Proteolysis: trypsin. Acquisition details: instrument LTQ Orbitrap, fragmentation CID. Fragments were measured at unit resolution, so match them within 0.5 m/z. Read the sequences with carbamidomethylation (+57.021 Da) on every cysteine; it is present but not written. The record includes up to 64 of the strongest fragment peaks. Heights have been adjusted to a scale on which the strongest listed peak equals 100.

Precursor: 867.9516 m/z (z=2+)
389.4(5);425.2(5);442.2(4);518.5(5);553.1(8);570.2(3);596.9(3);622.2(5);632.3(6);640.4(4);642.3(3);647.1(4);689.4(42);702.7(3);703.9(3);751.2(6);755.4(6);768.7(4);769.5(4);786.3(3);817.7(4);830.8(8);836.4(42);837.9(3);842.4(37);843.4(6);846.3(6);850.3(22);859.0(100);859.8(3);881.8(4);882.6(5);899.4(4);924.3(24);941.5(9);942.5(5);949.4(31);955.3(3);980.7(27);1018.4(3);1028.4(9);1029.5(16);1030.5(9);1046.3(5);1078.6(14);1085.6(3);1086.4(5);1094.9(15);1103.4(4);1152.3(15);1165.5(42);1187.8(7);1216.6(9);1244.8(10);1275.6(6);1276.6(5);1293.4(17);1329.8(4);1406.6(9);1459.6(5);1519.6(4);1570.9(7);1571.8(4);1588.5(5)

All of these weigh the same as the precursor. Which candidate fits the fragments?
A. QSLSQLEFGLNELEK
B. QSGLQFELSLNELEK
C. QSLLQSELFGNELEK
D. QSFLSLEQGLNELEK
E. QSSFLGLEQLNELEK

Option C.

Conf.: confident
Fragment assignments: 389.4 [y3+] | 425.2 [b4-NH3+] | 442.2 [b4+] | 553.1 [b5-NH3+] | 570.2 [b5+] | 632.3 [y5+] | 640.4 [b6-NH3+] | 689.4 [y6+] | 703.9 [y12++] | 786.3 [b7+] | 836.4 [y7+] | 859.0 [p-H2O++] | 899.4 [b8+] | 949.4 [y8+] | 1028.4 [b9-H2O+] | 1029.5 [b9-NH3+] | 1030.5 [b9-NH3+ isotope] | 1078.6 [y9+] | 1085.6 [b10-H2O+] | 1103.4 [b10+] | 1165.5 [y10+] | 1275.6 [y11-H2O+] | 1293.4 [y11+] | 1406.6 [y12+] | 1459.6 [b13+] | 1519.6 [y13+] | 1570.9 [b14-H2O+]